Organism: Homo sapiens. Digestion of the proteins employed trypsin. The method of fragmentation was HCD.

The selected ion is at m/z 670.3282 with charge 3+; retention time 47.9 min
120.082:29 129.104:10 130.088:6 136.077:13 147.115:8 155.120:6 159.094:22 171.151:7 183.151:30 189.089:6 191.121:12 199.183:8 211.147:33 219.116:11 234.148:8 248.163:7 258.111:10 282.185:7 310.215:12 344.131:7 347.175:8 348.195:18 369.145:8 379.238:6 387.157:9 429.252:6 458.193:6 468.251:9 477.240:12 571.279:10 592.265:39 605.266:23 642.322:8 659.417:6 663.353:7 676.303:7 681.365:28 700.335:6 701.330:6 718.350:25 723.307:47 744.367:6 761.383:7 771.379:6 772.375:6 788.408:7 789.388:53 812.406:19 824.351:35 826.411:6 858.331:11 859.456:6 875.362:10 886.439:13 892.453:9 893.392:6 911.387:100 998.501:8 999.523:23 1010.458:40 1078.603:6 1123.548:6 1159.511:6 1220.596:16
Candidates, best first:
* FAQEQ(deam)IAPLVSTMDENSK: fairly confident
* FAQ(deam)EQIAPLVSTMDENSK: doubtful
Calculated mass: 2007.9459 Da
Error: +8.4 ppm
Share of listed intensity explained: 71%
Cleavages seen: 15 of 17
Protein's organism: Homo sapiens
Order not fixed by the main ion series: F1-A2, E4-Q5
Fragment assignments (top candidate): 147.12 y1; 234.15 y2; 348.20 y3; 477.24 y4; 592.27 y5; 723.31 y6; 824.35 y7; 911.39 y8; 1010.46 y9; 1123.55 y10; 1220.60 y11; 219.12 b2; 347.18 b3; 605.27 b5; 718.35 b6; 789.39 b7; 886.44 b8; 999.52 b9; 129.10 y1-H2O; 130.09 y1-NH3; 700.34 b6-H2O; 771.38 b7-H2O; 191.12 a2; 183.15 internal-PL-CO; 189.09 internal-ST; 211.15 internal-PL; 258.11 internal-QE; 282.19 internal-IAP; 310.22 internal-PLV; 369.15 internal-QEQ(deam)-H2O; 387.16 internal-QEQ(deam); 458.19 internal-AQEQ(deam); 120.08 imm(F)